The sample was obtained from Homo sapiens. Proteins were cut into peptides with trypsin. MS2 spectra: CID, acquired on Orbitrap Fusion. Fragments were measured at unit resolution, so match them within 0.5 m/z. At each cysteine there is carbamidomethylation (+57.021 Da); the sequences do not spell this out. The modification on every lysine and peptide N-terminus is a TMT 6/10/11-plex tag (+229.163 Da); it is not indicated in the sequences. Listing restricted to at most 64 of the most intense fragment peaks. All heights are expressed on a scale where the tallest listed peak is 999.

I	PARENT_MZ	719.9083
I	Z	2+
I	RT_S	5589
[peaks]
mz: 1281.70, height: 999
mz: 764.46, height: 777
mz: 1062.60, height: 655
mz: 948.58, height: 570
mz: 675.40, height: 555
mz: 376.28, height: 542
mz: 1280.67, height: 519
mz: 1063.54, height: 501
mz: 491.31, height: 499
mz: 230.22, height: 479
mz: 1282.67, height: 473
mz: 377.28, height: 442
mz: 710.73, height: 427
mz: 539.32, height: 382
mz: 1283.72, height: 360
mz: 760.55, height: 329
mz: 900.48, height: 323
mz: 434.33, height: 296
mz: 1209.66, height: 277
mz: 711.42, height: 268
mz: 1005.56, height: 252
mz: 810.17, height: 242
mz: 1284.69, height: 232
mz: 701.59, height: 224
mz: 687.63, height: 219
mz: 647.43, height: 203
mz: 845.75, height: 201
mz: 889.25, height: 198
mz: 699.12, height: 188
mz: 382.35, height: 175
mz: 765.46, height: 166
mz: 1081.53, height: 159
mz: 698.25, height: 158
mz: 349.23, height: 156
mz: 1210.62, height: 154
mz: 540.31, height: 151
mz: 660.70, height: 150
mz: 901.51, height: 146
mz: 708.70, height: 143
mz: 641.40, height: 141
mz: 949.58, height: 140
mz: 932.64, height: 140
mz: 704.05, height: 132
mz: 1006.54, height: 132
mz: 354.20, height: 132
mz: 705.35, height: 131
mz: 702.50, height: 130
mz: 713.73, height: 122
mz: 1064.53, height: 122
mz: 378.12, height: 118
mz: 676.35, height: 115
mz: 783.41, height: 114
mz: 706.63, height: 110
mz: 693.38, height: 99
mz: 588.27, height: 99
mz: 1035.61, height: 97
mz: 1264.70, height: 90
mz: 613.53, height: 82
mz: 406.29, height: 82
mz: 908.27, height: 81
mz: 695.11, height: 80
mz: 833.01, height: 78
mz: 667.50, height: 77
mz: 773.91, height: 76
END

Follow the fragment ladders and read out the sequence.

A neutral mass of 1437.802 Da follows from the precursor at m/z 719.9083 with charge 2+.

y series | from C-terminus | start H2O + H+ (19.018):
y1 376.28: +357.26 = K(+229.16)
y2 539.32: +163.04 = Y
y3 667.50: +128.18 = Q
y4 764.46: +96.96 = P
y6 948.58: +184.12 = a gap that could be A + L/I, or P + S
y7 1005.56: +56.98 = G
y8 1062.60: +57.04 = G
MH+ minus the last y ion: 376.21 = F with the terminal +229.16

b series, reading in from the N-terminus, initial value a proton (1.007):
b2 434.33: +433.32 = a gap that could be F + G, or G + M(+15.99), after taking off the terminal +229.16
b3 491.31: +56.98 = G
b4 588.27: +96.96 = P
b5 675.40: +87.13 = S
b7 900.48: +225.08 = a gap that could be P + Q
Remainder from the last b ion to MH+ minus water: 520.32 = a gap that could be K(+229.16) + Y

Record: peptide FGGPSPQYK, matched; mass 1437.802 Da, calculated.

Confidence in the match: 99%
Interpreted peaks: 764.46 [y4], 1062.60 [y8], 948.58 [y6], 675.40 [b5], 376.28 [y1], 491.31 [b3], 710.73 [p-H2O++], 539.32 [y2], 900.48 [b7], 434.33 [b2], 1005.56 [y7], 647.43 [a5], 765.46 [y4 isotope], 349.23 [a1], 540.31 [y2 isotope], 901.51 [b7 isotope], 949.58 [y6 isotope], 1006.54 [y7 isotope], 676.35 [b5 isotope], 588.27 [b4], 1035.61 [a8], 406.29 [a2], 667.50 [y3]